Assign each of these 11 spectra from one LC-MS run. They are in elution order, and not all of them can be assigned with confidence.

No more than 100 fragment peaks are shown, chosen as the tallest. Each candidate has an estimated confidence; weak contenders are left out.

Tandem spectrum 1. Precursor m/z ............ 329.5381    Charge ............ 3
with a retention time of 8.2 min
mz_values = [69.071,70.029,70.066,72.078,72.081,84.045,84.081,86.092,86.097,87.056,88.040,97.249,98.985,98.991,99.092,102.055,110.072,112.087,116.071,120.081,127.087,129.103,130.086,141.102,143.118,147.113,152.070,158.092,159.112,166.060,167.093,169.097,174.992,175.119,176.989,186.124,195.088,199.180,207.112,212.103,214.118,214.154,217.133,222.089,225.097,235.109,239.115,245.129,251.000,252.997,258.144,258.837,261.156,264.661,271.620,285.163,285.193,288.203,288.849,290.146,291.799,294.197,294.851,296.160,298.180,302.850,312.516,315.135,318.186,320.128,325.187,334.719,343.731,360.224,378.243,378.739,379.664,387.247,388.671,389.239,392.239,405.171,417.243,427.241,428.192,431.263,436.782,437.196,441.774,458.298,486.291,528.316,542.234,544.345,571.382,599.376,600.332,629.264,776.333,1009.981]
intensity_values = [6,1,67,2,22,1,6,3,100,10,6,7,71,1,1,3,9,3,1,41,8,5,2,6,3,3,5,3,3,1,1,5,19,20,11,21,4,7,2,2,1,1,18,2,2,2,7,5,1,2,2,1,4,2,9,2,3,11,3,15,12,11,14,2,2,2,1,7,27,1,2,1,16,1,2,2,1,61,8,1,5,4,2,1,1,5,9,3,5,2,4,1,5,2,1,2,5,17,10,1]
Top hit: NVSVK[Trimethyl]ELR
Reliability: probable
PTMs: trimethylation on K5 | Monoisotopic mass: 985.5920 Da
Peak assignments:
72.081 → immonium V
84.045 → immonium E-H2O
86.097 → immonium L/I
87.056 → a1
102.055 → immonium E
112.087 → immonium R-NH3
158.092 → y1-NH3
175.119 → y1
186.124 → a2
214.118 → b2
285.193 → y4-H2O^2
288.203 → y2
294.197 → y4^2
343.731 → y5^2
378.243 → y6-H2O^2
387.247 → y6^2
417.243 → y3
436.782 → y7^2
486.291 → internal SVK[Trimethyl]E

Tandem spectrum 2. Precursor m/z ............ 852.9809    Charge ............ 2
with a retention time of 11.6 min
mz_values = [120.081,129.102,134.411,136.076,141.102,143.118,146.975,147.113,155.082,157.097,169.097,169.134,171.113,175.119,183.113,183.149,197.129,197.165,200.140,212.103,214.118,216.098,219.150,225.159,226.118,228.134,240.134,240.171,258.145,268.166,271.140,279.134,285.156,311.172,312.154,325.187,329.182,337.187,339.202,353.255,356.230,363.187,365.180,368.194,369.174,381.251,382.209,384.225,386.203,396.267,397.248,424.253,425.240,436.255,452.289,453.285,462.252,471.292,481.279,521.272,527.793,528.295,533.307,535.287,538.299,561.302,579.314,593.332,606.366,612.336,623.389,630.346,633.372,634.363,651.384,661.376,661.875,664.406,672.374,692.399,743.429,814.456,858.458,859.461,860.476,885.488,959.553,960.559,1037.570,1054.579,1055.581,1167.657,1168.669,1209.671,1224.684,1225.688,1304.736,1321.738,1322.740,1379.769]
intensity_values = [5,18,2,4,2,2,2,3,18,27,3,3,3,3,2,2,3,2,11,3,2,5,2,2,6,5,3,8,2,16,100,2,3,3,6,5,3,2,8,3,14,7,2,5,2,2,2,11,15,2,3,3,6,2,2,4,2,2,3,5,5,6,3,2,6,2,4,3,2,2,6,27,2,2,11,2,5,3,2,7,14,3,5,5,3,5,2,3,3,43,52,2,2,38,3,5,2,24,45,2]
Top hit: none found

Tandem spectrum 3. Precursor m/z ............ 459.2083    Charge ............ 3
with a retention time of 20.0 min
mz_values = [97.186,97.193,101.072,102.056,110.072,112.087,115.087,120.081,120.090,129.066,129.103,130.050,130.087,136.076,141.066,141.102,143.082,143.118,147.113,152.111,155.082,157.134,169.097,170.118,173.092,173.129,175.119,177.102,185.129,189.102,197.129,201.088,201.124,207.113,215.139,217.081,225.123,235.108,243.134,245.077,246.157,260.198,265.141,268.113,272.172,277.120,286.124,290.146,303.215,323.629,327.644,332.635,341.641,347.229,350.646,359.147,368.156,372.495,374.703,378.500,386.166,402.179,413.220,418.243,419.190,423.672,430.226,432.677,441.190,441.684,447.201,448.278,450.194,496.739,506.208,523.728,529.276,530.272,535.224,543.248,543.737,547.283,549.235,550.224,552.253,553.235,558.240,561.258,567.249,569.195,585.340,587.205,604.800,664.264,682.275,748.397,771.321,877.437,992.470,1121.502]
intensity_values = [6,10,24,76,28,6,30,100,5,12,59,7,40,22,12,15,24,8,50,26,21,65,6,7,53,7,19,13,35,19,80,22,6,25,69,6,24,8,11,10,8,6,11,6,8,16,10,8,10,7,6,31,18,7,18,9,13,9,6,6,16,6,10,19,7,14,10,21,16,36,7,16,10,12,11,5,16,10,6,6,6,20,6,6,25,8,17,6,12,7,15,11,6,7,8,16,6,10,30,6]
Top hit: ELSFQAEEDRK with an aluminium ion in place of three protons (+23.958 Da) (unlocalised)
Reliability: probable
Peak assignments:
101.072 → immonium Q
102.056 → a1
112.087 → immonium R-NH3
120.081 → immonium F
129.103 → y1-H2O
130.087 → y1-NH3
147.113 → y1
152.111 → y2^2
215.139 → a2
225.123 → b2-H2O
243.134 → b2
265.141 → y4-H2O^2
303.215 → y2
341.641 → y5-H2O^2
350.646 → y5^2
378.500 → y9^3
386.166 → y6^2
418.243 → y3
441.190 → y7-H2O^2
441.684 → y7-NH3^2
450.194 → y7^2
523.728 → y8^2
529.276 → y4-H2O
547.283 → y4
558.240 → y9-H2O^2
567.249 → y9^2
682.275 → y5-H2O
771.321 → y6

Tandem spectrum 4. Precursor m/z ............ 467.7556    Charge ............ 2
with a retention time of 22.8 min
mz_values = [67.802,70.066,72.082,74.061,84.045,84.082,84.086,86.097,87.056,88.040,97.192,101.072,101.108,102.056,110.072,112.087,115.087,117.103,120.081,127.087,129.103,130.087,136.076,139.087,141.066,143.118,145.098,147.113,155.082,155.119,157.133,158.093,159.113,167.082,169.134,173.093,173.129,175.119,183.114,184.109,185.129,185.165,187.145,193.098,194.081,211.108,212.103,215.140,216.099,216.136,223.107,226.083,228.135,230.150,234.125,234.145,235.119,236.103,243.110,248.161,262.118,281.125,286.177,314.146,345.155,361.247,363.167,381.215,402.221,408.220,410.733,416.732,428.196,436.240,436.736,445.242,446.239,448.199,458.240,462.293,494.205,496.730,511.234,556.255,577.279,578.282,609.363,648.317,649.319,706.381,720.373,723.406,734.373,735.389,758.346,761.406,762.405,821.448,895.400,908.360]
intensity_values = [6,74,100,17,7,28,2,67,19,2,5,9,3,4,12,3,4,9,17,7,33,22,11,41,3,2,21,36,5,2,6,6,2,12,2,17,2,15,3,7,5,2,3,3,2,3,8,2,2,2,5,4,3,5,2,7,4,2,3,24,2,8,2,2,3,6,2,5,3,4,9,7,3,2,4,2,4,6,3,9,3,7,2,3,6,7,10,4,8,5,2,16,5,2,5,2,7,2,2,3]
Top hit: [Carbamidomethyl]-GPNFTITK
Reliability: probable
PTMs: carbamidomethylation on the N-terminus | Monoisotopic mass: 933.4920 Da
Peak assignments:
70.066 → immonium P
74.061 → immonium T
84.082 → immonium K-NH3
86.097 → immonium L/I
87.056 → a1
101.108 → immonium K
120.081 → immonium F
129.103 → y1-H2O
130.087 → y1-NH3
147.113 → y1
184.109 → a2
212.103 → b2
230.150 → y2-H2O
248.161 → y2
345.155 → internal NFT-H2O
361.247 → y3
363.167 → internal NFT
402.221 → y7-NH3^2
410.733 → y7^2
462.293 → y4
556.255 → b5-H2O
609.363 → y5
706.381 → y6-NH3
723.406 → y6

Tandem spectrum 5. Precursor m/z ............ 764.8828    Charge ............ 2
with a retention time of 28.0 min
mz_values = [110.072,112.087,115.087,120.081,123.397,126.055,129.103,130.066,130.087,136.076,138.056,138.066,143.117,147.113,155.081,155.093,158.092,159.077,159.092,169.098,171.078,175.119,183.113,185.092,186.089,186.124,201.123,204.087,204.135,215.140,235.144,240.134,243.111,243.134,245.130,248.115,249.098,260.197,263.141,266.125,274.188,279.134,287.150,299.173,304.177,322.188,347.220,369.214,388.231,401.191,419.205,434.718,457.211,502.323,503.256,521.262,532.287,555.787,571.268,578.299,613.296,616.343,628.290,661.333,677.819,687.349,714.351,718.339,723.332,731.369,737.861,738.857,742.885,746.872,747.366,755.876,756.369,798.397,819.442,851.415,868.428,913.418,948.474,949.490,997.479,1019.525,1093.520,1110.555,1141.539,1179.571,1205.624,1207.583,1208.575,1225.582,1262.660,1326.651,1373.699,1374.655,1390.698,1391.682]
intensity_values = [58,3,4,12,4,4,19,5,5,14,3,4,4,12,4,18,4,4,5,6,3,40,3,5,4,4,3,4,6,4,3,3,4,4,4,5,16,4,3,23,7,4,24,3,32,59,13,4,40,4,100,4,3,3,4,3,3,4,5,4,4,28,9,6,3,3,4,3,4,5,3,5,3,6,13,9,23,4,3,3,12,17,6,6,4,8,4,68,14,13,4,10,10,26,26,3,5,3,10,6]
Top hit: FRN[Deamidated]LEHDLDNVR
Reliability: confident
PTMs: deamidation on N3 | Monoisotopic mass: 1527.7430 Da
Peak assignments:
110.072 → immonium H
112.087 → immonium R-NH3
120.081 → immonium F
158.092 → y1-NH3
175.119 → y1
215.140 → internal LE-CO
243.134 → internal LE
274.188 → y2
287.150 → b2-NH3
304.177 → b2
388.231 → y3
401.191 → b3-H2O
419.205 → b3
434.718 → y7^2
457.211 → b7^2
503.256 → y4
532.287 → b4
555.787 → y9^2
571.268 → b9^2
613.296 → y10^2
616.343 → y5
628.290 → b10^2
661.333 → b5
677.819 → b11^2
731.369 → y6
755.876 → prec-H2O^2
756.369 → prec-NH3^2
798.397 → b6
868.428 → y7
913.418 → b7
997.479 → y8
1093.520 → y9-NH3
1110.555 → y9
1141.539 → b9
1207.583 → y10-H2O
1225.582 → y10

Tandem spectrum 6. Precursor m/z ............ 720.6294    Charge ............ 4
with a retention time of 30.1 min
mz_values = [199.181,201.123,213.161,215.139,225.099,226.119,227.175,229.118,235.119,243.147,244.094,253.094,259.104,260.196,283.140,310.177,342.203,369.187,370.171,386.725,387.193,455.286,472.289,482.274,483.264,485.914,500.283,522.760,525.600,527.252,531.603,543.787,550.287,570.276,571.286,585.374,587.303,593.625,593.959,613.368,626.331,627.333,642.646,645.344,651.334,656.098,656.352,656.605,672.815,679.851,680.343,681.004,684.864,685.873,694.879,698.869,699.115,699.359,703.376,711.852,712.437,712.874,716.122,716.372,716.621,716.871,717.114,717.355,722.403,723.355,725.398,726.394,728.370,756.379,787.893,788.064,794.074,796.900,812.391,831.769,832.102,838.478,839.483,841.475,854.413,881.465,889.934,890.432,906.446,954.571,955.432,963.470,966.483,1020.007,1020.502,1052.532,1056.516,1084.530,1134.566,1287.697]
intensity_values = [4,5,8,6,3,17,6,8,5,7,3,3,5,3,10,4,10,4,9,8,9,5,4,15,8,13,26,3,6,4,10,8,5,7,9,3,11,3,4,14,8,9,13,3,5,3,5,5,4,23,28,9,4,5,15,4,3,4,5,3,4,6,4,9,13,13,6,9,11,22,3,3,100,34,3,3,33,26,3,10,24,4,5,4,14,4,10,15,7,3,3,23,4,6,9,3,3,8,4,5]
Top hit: SGNKLLVEIFADHPGQSGGAEAAGGGK[Trimethyl]GGR
Reliability: likely
Peak assignments:
199.181 → internal LL-CO
201.123 → internal VE-CO
213.161 → internal LV
225.099 → internal DH-CO
227.175 → internal LL
229.118 → internal VE
235.119 → internal HP
243.147 → internal NK
253.094 → internal DH
259.104 → b3
283.140 → internal PGQ
342.203 → internal LVE
369.187 → b4-H2O
370.171 → b4-NH3
386.725 → y9^2
455.286 → internal LLVE
472.289 → a5
482.274 → b5-H2O
485.914 → y17^3
500.283 → b5
531.603 → y18^3
543.787 → y13^2
585.374 → a6
587.303 → y14^2
593.625 → y20^3
593.959 → y20^3 13C
613.368 → b6
642.646 → y21^3
651.334 → y15^2
656.098 → y27^4
656.352 → y27^4 13C
656.605 → y27^4 13C2
680.343 → y22^3
698.869 → y29^4
699.115 → y29^4 13C
712.437 → b7
716.122 → prec-H2O^4
716.372 → prec-NH3^4
716.621 → prec-NH3^4 13C
716.871 → prec-NH3^4 13C2
723.355 → y23^3
728.370 → y17^2
756.379 → y24^3
787.893 → y18-H2O^2
794.074 → y25^3
796.900 → y18^2
831.769 → y26^3
832.102 → y26^3 13C
841.475 → b8
854.413 → y19^2
889.934 → y20^2
890.432 → y20^2 13C
954.571 → b9
963.470 → y21^2
1020.007 → y22^2
1020.502 → y22^2 13C
1084.530 → y23^2
1287.697 → b12

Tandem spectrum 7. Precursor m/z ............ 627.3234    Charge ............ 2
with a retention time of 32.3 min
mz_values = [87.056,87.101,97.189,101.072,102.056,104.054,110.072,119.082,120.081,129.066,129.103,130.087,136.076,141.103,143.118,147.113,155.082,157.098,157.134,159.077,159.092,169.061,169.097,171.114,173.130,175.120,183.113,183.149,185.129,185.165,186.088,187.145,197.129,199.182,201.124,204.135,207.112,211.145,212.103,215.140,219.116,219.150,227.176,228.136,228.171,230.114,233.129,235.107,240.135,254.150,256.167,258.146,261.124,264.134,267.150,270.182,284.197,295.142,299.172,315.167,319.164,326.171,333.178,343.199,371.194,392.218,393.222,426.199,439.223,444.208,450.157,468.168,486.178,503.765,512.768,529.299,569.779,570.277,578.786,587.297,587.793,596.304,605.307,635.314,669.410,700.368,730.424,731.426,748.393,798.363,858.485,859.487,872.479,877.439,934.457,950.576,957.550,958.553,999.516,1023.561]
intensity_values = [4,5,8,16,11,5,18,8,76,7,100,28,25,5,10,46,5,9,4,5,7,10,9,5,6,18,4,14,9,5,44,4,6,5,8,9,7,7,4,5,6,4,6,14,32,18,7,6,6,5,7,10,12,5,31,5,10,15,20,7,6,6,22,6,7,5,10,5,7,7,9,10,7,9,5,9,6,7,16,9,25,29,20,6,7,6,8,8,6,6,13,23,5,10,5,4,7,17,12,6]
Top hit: TQLLAQLEGEK + an aluminium ion in place of three protons (+23.958 Da) (site open)
Reliability: probable
Peak assignments:
101.072 → immonium Q
102.056 → immonium E
129.103 → y1-H2O
130.087 → y1-NH3
147.113 → y1
212.103 → b2-H2O
230.114 → b2
258.146 → y2-H2O
315.167 → y3-H2O
326.171 → b3-NH3
333.178 → y3
343.199 → b3
468.168 → y4-H2O
486.178 → y4
503.765 → y9-H2O^2
512.768 → y9^2
798.363 → y7

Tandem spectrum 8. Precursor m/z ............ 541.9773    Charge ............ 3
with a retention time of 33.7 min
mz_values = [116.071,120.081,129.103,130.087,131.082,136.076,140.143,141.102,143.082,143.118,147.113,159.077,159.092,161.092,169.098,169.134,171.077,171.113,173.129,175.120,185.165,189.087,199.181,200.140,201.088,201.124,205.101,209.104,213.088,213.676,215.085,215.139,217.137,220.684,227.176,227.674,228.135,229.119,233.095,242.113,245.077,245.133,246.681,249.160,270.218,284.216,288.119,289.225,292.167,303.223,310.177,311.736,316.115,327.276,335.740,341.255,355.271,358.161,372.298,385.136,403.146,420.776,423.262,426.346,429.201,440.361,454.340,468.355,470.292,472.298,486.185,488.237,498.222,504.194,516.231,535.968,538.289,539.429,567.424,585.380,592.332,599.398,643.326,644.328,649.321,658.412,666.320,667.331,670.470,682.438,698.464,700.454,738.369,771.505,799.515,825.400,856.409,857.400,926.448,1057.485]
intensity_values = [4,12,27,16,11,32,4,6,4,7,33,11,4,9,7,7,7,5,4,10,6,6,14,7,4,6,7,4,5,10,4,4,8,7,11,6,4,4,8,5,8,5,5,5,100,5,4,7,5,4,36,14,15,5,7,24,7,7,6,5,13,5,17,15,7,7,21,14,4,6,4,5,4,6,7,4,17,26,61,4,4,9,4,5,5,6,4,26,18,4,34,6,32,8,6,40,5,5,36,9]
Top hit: VAK[Trimethyl]LLMTSAEDLYK
Reliability: probable
PTMs: trimethylation on K3 | Monoisotopic mass: 1622.8953 Da
Peak assignments:
129.103 → y1-H2O
130.087 → y1-NH3
131.082 → internal SA-CO
136.076 → immonium Y
143.118 → a2
147.113 → y1
159.077 → internal SA
161.092 → internal TS-CO
171.077 → internal TS-H2O
171.113 → b2
189.087 → internal TS
199.181 → internal LL-CO
201.088 → internal AE
201.124 → internal DL-CO
205.101 → internal MT-CO
215.085 → internal MT-H2O
217.137 → internal LM-CO
227.176 → internal LL
227.674 → b4^2
229.119 → internal DL
233.095 → internal MT
245.077 → internal ED
245.133 → internal LM
284.216 → b5^2
288.119 → internal SAE
292.167 → y2-H2O
310.177 → y2
316.115 → internal AED
341.255 → b3
355.271 → internal AK[Trimethyl]L
358.161 → internal EDL
403.146 → internal SAED
423.262 → y3
426.346 → a4
429.201 → internal AEDL
454.340 → b4
468.355 → internal AK[Trimethyl]LL
470.292 → b9-H2O^2
535.968 → prec-H2O^3
538.289 → y4
539.429 → a5
567.424 → b5
649.321 → y5-H2O
667.331 → y5
670.470 → a6
698.464 → b6
738.369 → y6
799.515 → b7
825.400 → y7
926.448 → y8
1057.485 → y9

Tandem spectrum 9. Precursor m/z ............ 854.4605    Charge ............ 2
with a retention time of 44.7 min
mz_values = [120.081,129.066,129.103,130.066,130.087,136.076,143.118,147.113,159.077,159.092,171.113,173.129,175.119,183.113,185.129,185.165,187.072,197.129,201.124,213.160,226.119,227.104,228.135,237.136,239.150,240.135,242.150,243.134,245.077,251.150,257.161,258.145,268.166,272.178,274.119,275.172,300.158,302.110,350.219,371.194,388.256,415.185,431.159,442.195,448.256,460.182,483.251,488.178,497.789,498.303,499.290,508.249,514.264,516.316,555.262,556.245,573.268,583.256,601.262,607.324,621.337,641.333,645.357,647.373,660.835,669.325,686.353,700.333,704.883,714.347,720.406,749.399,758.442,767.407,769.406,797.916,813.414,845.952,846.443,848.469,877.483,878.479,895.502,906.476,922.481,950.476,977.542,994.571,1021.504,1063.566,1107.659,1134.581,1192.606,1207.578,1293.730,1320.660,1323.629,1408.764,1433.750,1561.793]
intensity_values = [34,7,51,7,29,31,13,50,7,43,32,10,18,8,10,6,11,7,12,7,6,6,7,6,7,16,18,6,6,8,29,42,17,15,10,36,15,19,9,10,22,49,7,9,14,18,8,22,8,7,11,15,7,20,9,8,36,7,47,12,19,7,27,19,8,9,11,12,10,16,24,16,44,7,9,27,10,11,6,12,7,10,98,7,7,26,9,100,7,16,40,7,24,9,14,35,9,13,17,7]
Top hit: [Carbamidomethyl]-VPIGDQPADIEQIQK
Reliability: unlikely
Other possibilities: [Carbamidomethyl]-VPIGDQPADIEQQIK, unlikely
Peak assignments under the best match:
129.103 → a1
130.087 → y1-NH3
147.113 → y1
257.161 → y2-H2O
258.145 → y2-NH3
268.166 → internal PIG
275.172 → y2
300.158 → internal ADI
371.194 → internal IEQ
388.256 → y3
498.303 → y4-H2O
499.290 → y4-NH3
516.316 → y4
645.357 → y5
758.442 → y6
767.407 → y14-H2O^2
845.952 → prec-NH3^2
950.476 → b9
1192.606 → b11
1320.660 → b12
1433.750 → b13
1561.793 → b14

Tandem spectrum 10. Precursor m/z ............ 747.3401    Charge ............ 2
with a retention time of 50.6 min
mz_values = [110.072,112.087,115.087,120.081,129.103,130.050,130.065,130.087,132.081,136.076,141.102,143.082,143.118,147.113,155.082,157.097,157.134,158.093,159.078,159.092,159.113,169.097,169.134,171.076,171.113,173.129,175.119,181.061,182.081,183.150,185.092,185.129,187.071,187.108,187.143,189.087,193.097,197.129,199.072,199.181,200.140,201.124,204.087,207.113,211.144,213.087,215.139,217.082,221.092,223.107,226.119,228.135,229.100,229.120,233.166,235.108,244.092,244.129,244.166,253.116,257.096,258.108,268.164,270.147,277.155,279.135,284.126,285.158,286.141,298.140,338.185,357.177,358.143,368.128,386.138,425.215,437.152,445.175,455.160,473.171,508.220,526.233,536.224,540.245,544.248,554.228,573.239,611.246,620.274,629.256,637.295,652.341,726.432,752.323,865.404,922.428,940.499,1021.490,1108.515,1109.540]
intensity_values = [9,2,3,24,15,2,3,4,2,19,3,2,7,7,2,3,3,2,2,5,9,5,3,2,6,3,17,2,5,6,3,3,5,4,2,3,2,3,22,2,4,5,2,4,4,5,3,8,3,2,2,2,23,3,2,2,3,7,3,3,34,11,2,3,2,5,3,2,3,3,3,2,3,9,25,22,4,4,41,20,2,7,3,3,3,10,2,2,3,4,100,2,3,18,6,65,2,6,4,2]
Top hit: C[Pyro-carbamidomethyl]LESVGLDPDSYR
Reliability: likely
Peak assignments:
112.087 → immonium R-NH3
129.103 → internal VG-CO
136.076 → immonium Y
143.118 → internal GL-CO
157.097 → internal VG
158.093 → y1-NH3
159.113 → internal SV-CO
169.097 → internal SV-H2O
171.113 → internal GL
175.119 → y1
185.092 → internal DP-CO
187.108 → internal SV
189.087 → internal ES-CO
199.072 → internal ES-H2O
201.124 → internal LD-CO
213.087 → internal DP
217.082 → internal ES
226.119 → internal SVG-H2O
229.100 → a2
229.120 → internal LD
244.129 → internal SVG
257.096 → b2
286.141 → internal GLD
338.185 → y2
358.143 → a3
368.128 → b3-H2O
386.138 → b3
425.215 → y3
445.175 → a4
455.160 → b4-H2O
473.171 → b4
540.245 → y4
554.228 → b5-H2O
611.246 → b6-H2O
620.274 → y5-NH3
629.256 → b6
637.295 → y5
752.323 → y6
865.404 → y7
922.428 → y8
1021.490 → y9

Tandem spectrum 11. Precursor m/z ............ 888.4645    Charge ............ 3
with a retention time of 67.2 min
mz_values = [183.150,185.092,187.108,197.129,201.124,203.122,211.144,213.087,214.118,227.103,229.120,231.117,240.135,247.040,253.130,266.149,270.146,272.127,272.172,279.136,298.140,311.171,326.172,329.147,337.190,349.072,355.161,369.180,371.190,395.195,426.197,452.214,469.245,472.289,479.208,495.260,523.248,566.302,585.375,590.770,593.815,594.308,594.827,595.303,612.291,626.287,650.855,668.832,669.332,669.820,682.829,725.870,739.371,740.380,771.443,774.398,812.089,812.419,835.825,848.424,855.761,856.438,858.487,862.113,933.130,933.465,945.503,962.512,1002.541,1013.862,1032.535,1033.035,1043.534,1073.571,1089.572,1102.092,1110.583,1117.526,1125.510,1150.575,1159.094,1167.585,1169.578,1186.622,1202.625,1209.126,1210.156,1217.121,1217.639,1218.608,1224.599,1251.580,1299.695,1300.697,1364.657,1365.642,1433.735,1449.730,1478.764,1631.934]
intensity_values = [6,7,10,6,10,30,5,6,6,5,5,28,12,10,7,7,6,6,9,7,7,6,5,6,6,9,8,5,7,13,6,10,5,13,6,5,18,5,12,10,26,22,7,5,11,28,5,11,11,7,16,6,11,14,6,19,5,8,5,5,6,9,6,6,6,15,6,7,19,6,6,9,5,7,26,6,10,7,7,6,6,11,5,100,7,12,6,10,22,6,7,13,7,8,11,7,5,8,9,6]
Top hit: VM[Oxidation]VDGVELLEGAILPSGSSWLSLPR + a sodium ion in place of a proton (+21.982 Da) (site open)
Reliability: probable
Peak assignments:
272.172 → y2
329.147 → internal PSGS
371.190 → internal VDGV
472.289 → y4
585.375 → y5
593.815 → y11^2
771.443 → y6
858.487 → y7
945.503 → y8
1002.541 → y9
1073.571 → y20^2
1089.572 → y10
1102.092 → y21^2
1169.578 → y11-NH3
1186.622 → y11
1209.126 → y23^2
1251.580 → b12
1299.695 → y12
1300.697 → y12 13C
1364.657 → b13

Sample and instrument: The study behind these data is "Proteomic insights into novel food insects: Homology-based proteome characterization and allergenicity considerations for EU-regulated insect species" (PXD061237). Experimental condition: material: dried whole insect powder. The protease used was trypsin. Data were collected on Q Exactive HF.